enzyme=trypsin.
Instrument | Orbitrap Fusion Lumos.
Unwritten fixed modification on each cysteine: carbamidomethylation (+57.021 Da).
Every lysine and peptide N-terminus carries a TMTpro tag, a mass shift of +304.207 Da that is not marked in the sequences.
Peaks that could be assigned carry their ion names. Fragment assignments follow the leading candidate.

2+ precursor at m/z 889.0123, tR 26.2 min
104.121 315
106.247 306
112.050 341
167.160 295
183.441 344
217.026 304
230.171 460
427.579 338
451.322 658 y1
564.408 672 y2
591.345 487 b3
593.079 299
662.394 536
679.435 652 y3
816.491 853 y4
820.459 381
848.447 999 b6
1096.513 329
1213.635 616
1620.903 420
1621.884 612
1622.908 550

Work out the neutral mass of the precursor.
First m/z − 1.00728, then × 2: 1776.010 Da.

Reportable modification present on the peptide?
None to report.

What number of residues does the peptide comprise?
11 residues long.

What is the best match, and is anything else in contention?
GTQAGEIHDLK (high)

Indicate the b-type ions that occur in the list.
b3 and b6.